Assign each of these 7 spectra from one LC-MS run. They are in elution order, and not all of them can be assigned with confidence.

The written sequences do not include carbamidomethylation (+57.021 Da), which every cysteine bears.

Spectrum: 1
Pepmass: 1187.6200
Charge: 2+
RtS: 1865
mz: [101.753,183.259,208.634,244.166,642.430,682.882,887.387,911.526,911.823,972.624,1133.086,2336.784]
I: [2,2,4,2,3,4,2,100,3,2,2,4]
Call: no reliable match

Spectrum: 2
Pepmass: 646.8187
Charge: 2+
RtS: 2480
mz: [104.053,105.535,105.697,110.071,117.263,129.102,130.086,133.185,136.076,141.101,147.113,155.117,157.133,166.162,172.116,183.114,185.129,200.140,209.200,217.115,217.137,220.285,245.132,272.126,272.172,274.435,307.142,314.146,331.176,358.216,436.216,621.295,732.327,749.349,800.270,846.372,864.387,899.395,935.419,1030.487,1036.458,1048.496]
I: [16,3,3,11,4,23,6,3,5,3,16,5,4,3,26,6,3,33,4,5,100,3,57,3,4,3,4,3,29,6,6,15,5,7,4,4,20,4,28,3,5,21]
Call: MLLADQGQSW[Oxidation]K
Confidence: 75%
Runners-up: nothing close
Ion assignments:
104.05	Imm-M
129.10	y1-H2O+
130.09	y1-NH3+
147.11	y1+
157.13	int LA-CO
185.13	int LA
217.14	a2+
245.13	b2+
314.15	int QGQ
331.18	y2-H2O+
358.22	b3+
436.22	y3+
621.30	y5+
732.33	y6-NH3+
749.35	y6+
846.37	y7-H2O+
864.39	y7+
935.42	y8+
1030.49	y9-H2O+
1048.50	y9+

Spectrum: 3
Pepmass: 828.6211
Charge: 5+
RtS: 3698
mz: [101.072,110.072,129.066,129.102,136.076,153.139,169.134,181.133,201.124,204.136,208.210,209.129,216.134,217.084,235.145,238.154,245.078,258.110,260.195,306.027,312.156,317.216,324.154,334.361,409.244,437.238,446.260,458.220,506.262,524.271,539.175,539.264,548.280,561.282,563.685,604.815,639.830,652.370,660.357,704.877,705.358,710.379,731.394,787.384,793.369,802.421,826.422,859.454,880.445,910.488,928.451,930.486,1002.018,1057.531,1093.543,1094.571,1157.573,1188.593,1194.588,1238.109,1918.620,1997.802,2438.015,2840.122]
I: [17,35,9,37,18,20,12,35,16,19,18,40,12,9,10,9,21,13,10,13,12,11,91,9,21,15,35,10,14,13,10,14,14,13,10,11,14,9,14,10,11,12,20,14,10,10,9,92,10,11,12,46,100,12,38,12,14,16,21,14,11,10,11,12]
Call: PVDLS[Formyl]KWSGPLSLQEVDEQPQHPLHVTYAGAAVDELGK
Confidence: 20%
Runners-up: PVDLSKWS[Formyl]GPLSLQEVDEQPQHPLHVTYAGAAVDELGK (prob. 20%)
Same sequence; the site is what is uncertain.
Ion assignments, assuming the first:
101.07	Imm-Q
110.07	Imm-H
129.07	int AG
129.10	y1-H2O+
136.08	Imm-Y
169.13	a2+
201.12	int LS
204.14	y2+
217.08	int DE-CO
245.08	int DE
258.11	int QE
312.16	b3+
317.22	y3+
446.26	y4+
458.22	int SLQE
539.26	b10-H2O++
548.28	b10++
561.28	y5+
604.82	b11++
639.83	b12-NH3++
660.36	y6+
704.88	b13++
731.39	y7+
802.42	y8+
859.45	y9+
880.45	y17-H2O++
930.49	y10+
1002.02	y19++
1057.53	y20-NH3++
1093.54	y11+
1194.59	y12+

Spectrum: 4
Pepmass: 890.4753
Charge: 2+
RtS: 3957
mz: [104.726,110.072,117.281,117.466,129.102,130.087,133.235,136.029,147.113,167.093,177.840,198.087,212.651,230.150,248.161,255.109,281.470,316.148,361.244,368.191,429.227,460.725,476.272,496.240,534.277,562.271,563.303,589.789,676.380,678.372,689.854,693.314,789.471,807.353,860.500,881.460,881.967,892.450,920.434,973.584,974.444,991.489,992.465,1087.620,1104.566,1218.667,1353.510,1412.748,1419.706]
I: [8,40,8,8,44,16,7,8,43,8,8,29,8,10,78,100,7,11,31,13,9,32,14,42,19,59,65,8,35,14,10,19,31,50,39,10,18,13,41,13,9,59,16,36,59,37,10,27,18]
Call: [Delta:H(2)C(2)]-NGGLGHMNIALLSDLTK
Confidence: 85%
Runners-up: nothing close
Ion assignments:
110.07	Imm-H
129.10	y1-H2O+
130.09	y1-NH3+
147.11	y1+
198.09	b2+
230.15	y2-H2O+
248.16	y2+
255.11	b3+
316.15	int LSD
361.24	y3+
368.19	b4+
460.73	b9++
476.27	y4+
496.24	b10++
534.28	a6+
562.27	b6+
563.30	y5+
676.38	y6+
678.37	y12++
693.31	b7+
789.47	y7+
807.35	b8+
860.50	y8+
881.46	precursor-H2O++
881.97	precursor-NH3++
892.45	a9+
920.43	b9+
973.58	y9+
974.44	b10-NH3+
991.49	b10+
1087.62	y10+
1104.57	b11+
1218.67	y11+
1412.75	y13+
1419.71	b14+

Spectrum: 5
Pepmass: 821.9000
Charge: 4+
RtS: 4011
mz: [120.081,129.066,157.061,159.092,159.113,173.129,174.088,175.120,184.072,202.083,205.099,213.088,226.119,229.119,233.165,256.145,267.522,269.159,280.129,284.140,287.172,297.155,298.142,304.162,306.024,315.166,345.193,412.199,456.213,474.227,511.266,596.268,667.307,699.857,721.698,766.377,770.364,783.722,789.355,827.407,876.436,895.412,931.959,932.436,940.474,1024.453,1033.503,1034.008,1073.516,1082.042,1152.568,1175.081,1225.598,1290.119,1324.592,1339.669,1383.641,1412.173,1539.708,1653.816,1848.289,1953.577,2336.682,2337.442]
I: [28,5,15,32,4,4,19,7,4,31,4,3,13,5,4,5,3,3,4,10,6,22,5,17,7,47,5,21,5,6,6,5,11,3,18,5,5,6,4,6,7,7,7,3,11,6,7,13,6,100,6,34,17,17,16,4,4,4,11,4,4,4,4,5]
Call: NSLFGSVETWPWQVLSKGDKEEVAYEER with an M+1 precursor
Confidence: 99%
Runners-up: nothing close
Ion assignments:
120.08	Imm-F
159.09	Imm-W
174.09	a2+
175.12	y1+
184.07	b2-H2O+
202.08	b2+
205.10	int FG
229.12	int VE
256.15	int WP-CO
284.14	int WP
287.17	a3+
297.16	b3-H2O+
298.14	b3-NH3+
304.16	y2+
315.17	b3+
412.20	int PWQ
511.27	int PWQV
596.27	y4+
667.31	y5+
721.70	y18+++
766.38	y6+
770.36	y13++
783.72	y19+++
876.44	y15++
895.41	y7+
931.96	y16-NH3++
940.47	y16++
1024.45	y8+
1033.50	y17++
1034.01	y17++ M+1
1073.52	y18-NH3++
1082.04	y18++
1152.57	y9+
1175.08	y19++
1225.60	y20++
1290.12	y21++
1324.59	y11+
1339.67	y22++
1539.71	y13+

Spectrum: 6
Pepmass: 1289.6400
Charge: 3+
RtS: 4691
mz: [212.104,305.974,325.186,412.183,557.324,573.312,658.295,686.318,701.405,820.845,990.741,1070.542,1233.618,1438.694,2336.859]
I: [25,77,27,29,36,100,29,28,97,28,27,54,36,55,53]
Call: TLQTLCSWPEGQPAGVPGLAAVQAALEDMGDKPPGFR with an M+2 precursor
Confidence: 40%
Runners-up: TLQTLCSWPEGQ[Deamidated]PAGVPGLAAVQAALEDMGDKPPGFR with an M+1 precursor (prob. 20%)
The 1 Da shift has two readings: isotope or deamidation.
Ion assignments, assuming the first:
325.19	b3-H2O+
412.18	int PEGQ
557.32	b5+
573.31	y5+
701.41	y6+
1070.54	y21++

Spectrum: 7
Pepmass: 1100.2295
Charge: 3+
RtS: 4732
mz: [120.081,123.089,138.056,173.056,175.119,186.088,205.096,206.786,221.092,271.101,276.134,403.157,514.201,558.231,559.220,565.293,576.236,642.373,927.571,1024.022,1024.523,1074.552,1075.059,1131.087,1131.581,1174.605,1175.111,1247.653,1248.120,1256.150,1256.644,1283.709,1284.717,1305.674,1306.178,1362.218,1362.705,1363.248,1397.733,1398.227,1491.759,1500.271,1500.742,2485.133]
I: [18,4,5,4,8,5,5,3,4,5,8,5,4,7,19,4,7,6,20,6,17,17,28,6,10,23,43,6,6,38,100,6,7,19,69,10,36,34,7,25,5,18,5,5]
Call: N[Deamidated]GQGFALVYSITAQSTFNDLQDLREQILR
Confidence: 40%
Runners-up: NGQGFALVYSITAQSTFN[Deamidated]DLQDLREQILR (prob. 25%); NGQGFALVYSITAQ[Deamidated]STFNDLQDLREQILR (prob. 5%)
Same sequence; the site is what is uncertain.
Ion assignments, assuming the first:
120.08	Imm-F
173.06	b2+
175.12	y1+
276.13	int GFA
558.23	b6-H2O+
559.22	b6-NH3+
576.24	b6+
642.37	y10++
927.57	y7+
1024.02	y17++
1074.55	y18++
1075.06	y18++ M+1
1131.09	y19++
1131.58	y19++ M+1
1174.61	y20++
1175.11	y20++ M+1
1247.65	y21-NH3++
1256.15	y21++
1256.64	y21++ M+1
1305.67	y22++
1362.22	y23++
1397.73	y24++

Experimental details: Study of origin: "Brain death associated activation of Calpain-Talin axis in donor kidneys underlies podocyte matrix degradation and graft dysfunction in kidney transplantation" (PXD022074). Species of origin: Homo sapiens. The digesting enzyme was trypsin. Mass spectrometer: Q Exactive HF.